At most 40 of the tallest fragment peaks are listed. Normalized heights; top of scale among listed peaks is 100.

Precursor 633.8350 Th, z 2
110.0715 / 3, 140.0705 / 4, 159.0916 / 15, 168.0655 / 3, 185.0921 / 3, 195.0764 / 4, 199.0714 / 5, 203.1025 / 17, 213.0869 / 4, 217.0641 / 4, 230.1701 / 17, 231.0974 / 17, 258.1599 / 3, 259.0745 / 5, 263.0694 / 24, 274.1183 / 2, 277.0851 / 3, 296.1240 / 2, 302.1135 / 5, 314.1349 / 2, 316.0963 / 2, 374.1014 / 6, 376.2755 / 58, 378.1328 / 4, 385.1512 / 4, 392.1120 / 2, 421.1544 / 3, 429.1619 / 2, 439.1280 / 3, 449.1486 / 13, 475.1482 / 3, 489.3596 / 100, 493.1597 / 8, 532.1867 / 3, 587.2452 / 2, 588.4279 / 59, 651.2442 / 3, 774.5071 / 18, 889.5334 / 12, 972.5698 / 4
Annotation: 376.2755: y1+ | 489.3596: y2+ | 588.4279: y3+ | 774.5071: y4+ | 889.5334: y5+ | 231.0974: b2+ | 378.1328: b3+ | 493.1597: b4+ | 972.5698: y6-CH4SO+ | 213.0869: b2-H2O+ | 314.1349: b3-CH4SO+ | 429.1619: b4-CH4SO+ | 475.1482: b4-H2O+ | 203.1025: a2+ | 259.0745: internal-EM[Oxidation]-H2O | 263.0694: internal-M[Oxidation]D | 274.1183: internal-DW-CO | 277.0851: internal-EM[Oxidation] | 302.1135: internal-DW | 374.1014: internal-EM[Oxidation]D-H2O | 392.1120: internal-EM[Oxidation]D | 449.1486: internal-M[Oxidation]DW | 159.0916: immonium W | 230.1701: intact tag
Best hit: TEM[Oxidation]DWVLK[TMT6plex] (0.99)
Elemental formula: C54[13C]4H92N11[15N]O17S
Precursor mass error: +2.0 ppm
Intensity explained: 89%
Backbone bonds with an ion: 6 of 7
Protein match: Heterogeneous nuclear ribonucleoprotein F (Hnrnpf, Q794E4)
Protein positions: 91-98
Order not fixed by the main ion series: T1-E2

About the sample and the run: The sample was taken from Rattus norvegicus. Thermal proteome profiling is applied to tissues from animals dosed with the histone deacetylase inhibitor panobinostat, and to whole blood, to map proteome-wide thermal stability and organ-specific target and off-target engagement. Samples heated across a temperature range are multiplexed with TMT10 labels, so each run holds several temperature points. Proteolysis: trypsin. Setup: Q Exactive, HCD.